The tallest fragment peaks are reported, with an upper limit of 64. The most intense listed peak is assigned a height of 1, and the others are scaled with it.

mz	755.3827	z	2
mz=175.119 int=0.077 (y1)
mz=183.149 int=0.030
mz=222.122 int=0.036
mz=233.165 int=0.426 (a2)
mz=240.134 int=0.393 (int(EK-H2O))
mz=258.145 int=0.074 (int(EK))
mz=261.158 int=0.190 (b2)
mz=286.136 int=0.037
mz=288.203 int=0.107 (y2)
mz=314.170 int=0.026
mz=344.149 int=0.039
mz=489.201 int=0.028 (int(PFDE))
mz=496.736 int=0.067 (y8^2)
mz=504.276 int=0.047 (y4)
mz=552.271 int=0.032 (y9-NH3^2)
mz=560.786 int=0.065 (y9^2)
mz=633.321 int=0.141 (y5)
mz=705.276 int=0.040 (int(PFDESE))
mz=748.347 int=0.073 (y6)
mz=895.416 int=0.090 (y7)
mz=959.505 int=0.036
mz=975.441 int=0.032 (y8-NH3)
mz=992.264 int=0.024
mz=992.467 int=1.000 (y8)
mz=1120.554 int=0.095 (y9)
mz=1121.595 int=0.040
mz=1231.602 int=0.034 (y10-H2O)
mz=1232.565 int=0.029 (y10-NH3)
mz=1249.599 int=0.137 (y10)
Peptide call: FIEKPFDESELR (firm)
Mass error: -0.2 ppm
Bond coverage: 9 of 11
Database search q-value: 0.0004
Peptide ends: one end was not made by the enzyme
Residues whose order the peaks leave open: F1-I2, S9-E10

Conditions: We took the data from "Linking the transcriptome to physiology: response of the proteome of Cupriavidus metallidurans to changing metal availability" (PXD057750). The analysed material came from Cupriavidus metallidurans CH34. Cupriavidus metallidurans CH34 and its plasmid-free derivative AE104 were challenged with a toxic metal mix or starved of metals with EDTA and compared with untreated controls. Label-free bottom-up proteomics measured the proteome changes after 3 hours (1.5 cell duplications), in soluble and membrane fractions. Recorded for this sample: medium: Tris-buffered mineral salt medium with sodium gluconate. Cleaved with trypsin. MS/MS on Orbitrap Exploris 480, fragmentation by HCD.